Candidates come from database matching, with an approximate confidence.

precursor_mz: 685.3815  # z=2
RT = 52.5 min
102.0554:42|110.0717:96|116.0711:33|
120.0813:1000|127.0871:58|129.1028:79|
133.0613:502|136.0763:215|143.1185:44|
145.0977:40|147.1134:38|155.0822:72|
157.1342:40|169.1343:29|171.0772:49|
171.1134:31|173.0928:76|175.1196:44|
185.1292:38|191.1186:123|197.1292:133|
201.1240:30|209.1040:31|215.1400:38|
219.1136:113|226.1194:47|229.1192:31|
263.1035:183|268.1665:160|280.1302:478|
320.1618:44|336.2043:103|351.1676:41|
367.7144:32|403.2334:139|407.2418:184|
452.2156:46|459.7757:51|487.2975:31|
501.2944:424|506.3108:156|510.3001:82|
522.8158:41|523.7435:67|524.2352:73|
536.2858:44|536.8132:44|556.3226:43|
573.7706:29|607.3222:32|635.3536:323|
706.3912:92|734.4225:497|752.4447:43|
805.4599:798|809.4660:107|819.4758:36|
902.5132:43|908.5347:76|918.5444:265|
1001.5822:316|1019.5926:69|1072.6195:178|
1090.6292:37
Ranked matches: {"VVHAVEVALTAFN": "99%"}
PTMs: none; Theoretical neutral mass: 1368.7402 Da; Precursor error: +6.1 ppm; Bonds covered: 10 of 12
Peaks accounted for:
- 133.0613: y1
- 280.1302: y2
- 351.1676: y3
- 452.2156: y4
- 336.2043: b3
- 407.2418: b4
- 506.3108: b5
- 635.3536: b6
- 734.4225: b7
- 367.7144: b7++
- 805.4599: b8
- 403.2334: b8++
- 918.5444: b9
- 459.7757: b9++
- 1019.5926: b10
- 510.3001: b10++
- 1090.6292: b11
- 263.1035: y2-NH3
- 1001.5822: b10-H2O
- 501.2944: b10-H2O++
- 1072.6195: b11-H2O
- 536.8132: b11-H2O++
- 143.1185: internal-AV-CO
- 145.0977: internal-TA-CO
- 155.0822: internal-TA-H2O
- 157.1342: internal-AL-CO
- 171.1134: internal-AV
- 173.0928: internal-TA
- 185.1292: internal-AL
- 191.1186: internal-AF-CO
- 197.1292: internal-LT-H2O
- 201.1240: internal-VE-CO
- 209.1040: internal-HA
- 215.1400: internal-LT
- 219.1136: internal-AF
- 229.1192: internal-VE
- 320.1618: internal-TAF
- 102.0554: imm(E)
- 110.0717: imm(H)
- 120.0813: imm(F)

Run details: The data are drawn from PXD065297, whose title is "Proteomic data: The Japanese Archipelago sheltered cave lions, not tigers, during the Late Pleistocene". Recorded for this sample: organism: Panthera tigris; material: bone; setting: modern museum specimen; extract: ammonium bicarbonate extraction, trypsin digestion. Protein cleavage by trypsin. How were the spectra acquired? On Orbitrap Exploris 480, using HCD.